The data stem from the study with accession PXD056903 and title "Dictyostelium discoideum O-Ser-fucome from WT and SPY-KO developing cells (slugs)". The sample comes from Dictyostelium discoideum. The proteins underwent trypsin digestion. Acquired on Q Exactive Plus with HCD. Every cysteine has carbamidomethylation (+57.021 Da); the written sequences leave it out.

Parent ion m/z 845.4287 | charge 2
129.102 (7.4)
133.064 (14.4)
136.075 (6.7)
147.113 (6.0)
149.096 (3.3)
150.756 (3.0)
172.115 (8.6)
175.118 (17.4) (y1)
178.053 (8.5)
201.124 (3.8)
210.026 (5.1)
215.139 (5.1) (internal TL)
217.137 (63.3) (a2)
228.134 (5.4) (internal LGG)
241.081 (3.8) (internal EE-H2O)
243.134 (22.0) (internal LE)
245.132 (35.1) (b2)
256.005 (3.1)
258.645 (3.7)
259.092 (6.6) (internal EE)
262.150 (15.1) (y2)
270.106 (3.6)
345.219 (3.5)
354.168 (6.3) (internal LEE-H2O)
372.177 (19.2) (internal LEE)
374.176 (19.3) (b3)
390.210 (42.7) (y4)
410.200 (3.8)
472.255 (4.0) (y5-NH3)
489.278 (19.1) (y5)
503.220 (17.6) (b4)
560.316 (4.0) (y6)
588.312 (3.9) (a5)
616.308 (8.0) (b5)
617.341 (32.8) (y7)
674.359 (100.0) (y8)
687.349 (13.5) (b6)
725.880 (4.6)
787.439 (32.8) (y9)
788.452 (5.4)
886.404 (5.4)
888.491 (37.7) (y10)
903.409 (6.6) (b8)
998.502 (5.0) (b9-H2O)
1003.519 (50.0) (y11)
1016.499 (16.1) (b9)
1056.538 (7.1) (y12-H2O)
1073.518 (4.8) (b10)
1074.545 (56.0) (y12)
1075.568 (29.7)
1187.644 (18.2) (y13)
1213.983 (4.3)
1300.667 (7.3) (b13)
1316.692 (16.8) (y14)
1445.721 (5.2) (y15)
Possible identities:
1) MLEELADTLGGAVGASR: confident
Bond coverage: 14 of 16
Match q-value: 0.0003
Protein: Electron transfer flavoprotein subunit alpha, mitochondrial (etfa, Q54FD7)
Position in protein: 254-270
Organism: Dictyostelium discoideum
Measured neutral mass: 1688.843 Da